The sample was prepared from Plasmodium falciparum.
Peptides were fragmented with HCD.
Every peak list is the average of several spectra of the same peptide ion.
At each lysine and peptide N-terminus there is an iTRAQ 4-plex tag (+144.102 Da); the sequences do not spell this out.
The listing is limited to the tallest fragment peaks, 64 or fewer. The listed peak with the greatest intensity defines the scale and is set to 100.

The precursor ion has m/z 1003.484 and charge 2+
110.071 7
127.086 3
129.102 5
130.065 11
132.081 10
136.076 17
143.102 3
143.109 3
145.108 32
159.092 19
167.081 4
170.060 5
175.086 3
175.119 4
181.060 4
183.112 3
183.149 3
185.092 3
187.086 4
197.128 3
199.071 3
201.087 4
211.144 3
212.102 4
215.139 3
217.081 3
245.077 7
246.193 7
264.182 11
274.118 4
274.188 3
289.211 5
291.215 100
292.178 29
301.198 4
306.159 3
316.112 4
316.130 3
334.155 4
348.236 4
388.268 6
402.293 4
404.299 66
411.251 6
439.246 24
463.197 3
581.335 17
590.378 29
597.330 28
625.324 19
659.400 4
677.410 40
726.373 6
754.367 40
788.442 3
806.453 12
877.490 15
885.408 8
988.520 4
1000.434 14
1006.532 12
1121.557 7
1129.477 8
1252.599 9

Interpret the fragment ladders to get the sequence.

A precursor at m/z 1003.484 with charge 2+ means a neutral mass of 2004.953 Da.

Beginning at water plus a proton (19.018), read the y ions from the C-terminus:
y1 291.215: +272.197 = K(+144.10)
y2 404.299: +113.084 = L/I
y3 590.378: +186.079 = W
y4 677.410: +87.032 = S
y5 806.453: +129.043 = E
y6 877.490: +71.037 = A
y7 1006.532: +129.042 = E
y8 1121.557: +115.025 = D
y9 1252.599: +131.042 = M
The gap from the last y ion to the whole peptide (MH+) is 753.36, which corresponds to an unresolved gap

b ions read from the N-terminal end; the starting point is a proton (1.007):
b1 292.178: +291.171 = F with the terminal +144.10
b2 439.246: +147.068 = F
b3 625.324: +186.078 = W
b4 754.367: +129.043 = E
b5 885.408: +131.041 = M
b6 1000.434: +115.026 = D
b7 1129.477: +129.043 = E

This spectrum was matched to FFWEMDEAESWIK, which has a computed mass of 2004.954 Da. The masses do not tell L from I, so that choice is not read from the ladders.

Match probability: 99%
Annotation: 145.108 -> tag ion | 159.092 -> imm. W | 199.071 -> int. ES-H2O | 201.087 -> int. EA | 217.081 -> int. ES | 245.077 -> int. DE | 264.182 -> a1 | 274.118 -> int. SW | 274.188 -> y1-NH3 | 291.215 -> y1 | 292.178 -> b1 | 306.159 -> int. FW-CO | 316.112 -> int. DEA | 316.130 -> int. WE | 334.155 -> int. FW | 404.299 -> y2 | 411.251 -> a2 | 439.246 -> b2 | 463.197 -> int. FWE | 590.378 -> y3 | 597.330 -> a3 | 625.324 -> b3 | 659.400 -> y4-H2O | 677.410 -> y4 | 726.373 -> a4 | 754.367 -> b4 | 788.442 -> y5-H2O | 806.453 -> y5 | 877.490 -> y6 | 885.408 -> b5 | 988.520 -> y7-H2O | 1000.434 -> b6 | 1006.532 -> y7 | 1121.557 -> y8 | 1129.477 -> b7 | 1252.599 -> y9